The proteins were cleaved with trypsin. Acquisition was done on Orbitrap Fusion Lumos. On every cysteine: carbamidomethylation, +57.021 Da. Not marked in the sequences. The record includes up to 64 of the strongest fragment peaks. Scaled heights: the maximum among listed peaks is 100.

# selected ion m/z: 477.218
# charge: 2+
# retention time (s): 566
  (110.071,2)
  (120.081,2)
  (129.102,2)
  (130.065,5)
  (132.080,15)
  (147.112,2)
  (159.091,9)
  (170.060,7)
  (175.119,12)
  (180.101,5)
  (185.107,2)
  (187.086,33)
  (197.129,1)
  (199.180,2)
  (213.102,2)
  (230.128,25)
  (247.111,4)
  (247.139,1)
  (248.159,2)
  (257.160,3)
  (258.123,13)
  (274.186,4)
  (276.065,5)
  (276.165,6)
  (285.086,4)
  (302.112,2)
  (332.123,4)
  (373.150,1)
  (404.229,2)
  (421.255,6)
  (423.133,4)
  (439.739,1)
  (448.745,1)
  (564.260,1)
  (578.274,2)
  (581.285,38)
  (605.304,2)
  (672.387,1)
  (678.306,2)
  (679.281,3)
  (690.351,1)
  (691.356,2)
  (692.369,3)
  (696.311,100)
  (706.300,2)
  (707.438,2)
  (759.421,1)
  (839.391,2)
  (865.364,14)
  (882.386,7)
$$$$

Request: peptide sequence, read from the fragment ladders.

The neutral mass is 952.421 Da for the 2+ precursor at m/z 477.218.

In the y series, reading runs from the C-terminus and begins at water plus a proton (19.018):
y1 175.119: +156.101 = R
y2 274.186: +99.067 = V
y3 421.255: +147.069 = F
y4 581.285: +160.030 = C(+57.02)
y5 696.311: +115.026 = D
y6 882.386: +186.075 = W
MH+ exceeds the last y ion by 71.04, corresponding to A

Start at 1.007 (a proton) and follow the b series from the N-terminus:
b2 258.123: +257.116 = maybe A + W, or E + Q; order not shown
b3 373.150: +115.027 = D

The matching sequence is AWDCFVR, which has a calculated mass of 952.423 Da.

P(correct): 0.99
Ion assignments:
y5: 696.311
y4: 581.285
a2: 230.128
y6-17: 865.364
b2: 258.123
y1: 175.119
imm. W: 159.091
y6: 882.386
y3: 421.255
int(DC): 276.065
int(DCF): 423.133
y2: 274.186
y5-17: 679.281
y2-17: 257.160
int(WD): 302.112
y3-17: 404.229
imm. F: 120.081
y5-18: 678.306
y4-17: 564.260
b3: 373.150